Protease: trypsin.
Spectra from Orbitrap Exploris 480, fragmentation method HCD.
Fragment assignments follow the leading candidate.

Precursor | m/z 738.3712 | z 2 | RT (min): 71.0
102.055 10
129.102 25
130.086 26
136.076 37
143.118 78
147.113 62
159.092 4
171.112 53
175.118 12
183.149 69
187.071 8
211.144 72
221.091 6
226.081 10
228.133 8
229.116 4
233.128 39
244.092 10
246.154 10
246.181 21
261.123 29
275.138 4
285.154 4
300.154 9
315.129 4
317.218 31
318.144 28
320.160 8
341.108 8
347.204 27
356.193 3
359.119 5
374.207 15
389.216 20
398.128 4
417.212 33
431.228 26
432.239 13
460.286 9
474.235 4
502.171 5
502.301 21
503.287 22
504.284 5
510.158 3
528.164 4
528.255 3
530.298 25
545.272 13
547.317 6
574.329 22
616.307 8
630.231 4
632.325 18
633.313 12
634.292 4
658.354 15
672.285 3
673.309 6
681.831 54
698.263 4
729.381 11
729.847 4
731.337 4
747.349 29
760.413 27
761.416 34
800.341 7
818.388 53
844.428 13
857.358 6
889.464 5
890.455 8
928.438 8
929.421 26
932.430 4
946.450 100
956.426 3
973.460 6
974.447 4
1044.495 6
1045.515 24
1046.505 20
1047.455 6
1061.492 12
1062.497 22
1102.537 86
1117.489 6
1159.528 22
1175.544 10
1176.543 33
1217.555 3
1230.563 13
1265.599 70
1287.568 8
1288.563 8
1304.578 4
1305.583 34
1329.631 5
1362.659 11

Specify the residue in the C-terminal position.
K = lysine.

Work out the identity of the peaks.
946.450  y(9)
1102.537  y(11)
211.144  b(2)
1265.599  y(12)
183.149  a(2)
147.113  y(1)
681.831  y(13)^2
818.388  y(8)
233.128  internal PY-CO
136.076  Y immonium
417.212  internal PYGV
317.218  y(3)
261.123  internal PY
747.349  y(7)
318.144  internal PYG
130.086  y(1)-NH3
929.421  y(9)-NH3
431.228  b(4)
129.102  y(1)-H2O
530.298  b(5)
1045.515  y(10)
503.287  y(5)
1159.528  b(11)
246.181  y(2)
502.301  a(5)
632.325  y(6)
658.354  b(6)
374.207  b(3)
844.428  b(8)
1230.563  b(12)
545.272  internal PYGVQ
1362.659  y(13)
102.055  E immonium
616.307  internal PYGVQA
928.438  y(9)-H2O
187.071  internal AD
228.133  internal VQ
320.160  internal YGV
973.460  b(9)
1044.495  b(10)
221.091  internal YG
673.309  y(13)-NH3^2
1329.631  b(13)
315.129  internal QAD
285.154  internal GVQ
356.193  b(3)-H2O
956.426  b(9)-NH3

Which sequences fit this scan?
* LPYGVQADEADAVK: 0.99
Probable co-eluting peptide: AVENDGEWNLTAR, 2+, precursor 737.85. Ions: b(2) 171.112, y(1) 175.118, y(2) 246.154, b(3) 300.154, y(3) 347.204, y(4) 460.286, y(5) 574.329, y(6) 760.413, y(10) 1175.544, y(11) 1304.578